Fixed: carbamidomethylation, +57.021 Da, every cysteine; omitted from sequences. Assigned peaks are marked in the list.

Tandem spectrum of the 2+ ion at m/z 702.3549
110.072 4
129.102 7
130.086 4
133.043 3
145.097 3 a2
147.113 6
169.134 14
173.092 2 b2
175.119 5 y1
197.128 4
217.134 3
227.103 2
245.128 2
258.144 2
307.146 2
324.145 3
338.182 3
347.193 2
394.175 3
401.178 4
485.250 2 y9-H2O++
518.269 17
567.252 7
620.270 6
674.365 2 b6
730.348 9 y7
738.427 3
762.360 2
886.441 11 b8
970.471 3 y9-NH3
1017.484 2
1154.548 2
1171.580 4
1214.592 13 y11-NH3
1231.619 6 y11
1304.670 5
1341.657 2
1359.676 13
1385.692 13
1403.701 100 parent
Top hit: ATPFTRPDGTQGR
How sure: 0.90
Close rivals: n/a
Formula: C59H94N20O20
Calculated monoisotopic mass: 1402.6953 Da
Error: -0.1 ppm
Measured neutral mass: 1402.695 Da
Order taken from the database: A1-T2, P3-R6, P7-D8, G9-G12

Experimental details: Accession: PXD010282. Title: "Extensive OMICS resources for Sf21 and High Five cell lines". Species in the dataset: Spodoptera frugiperda and Trichoplusia ni. Experimental condition: strain: Sf21; material: cells; extract: tryptic peptides, high pH reversed-phase prefractionated; method: MaxQuant Andromeda peak list, HCD FTMS. Proteolytic enzyme: trypsin. Fragment peaks have been charge-reduced to 1+ wherever their charge could be determined.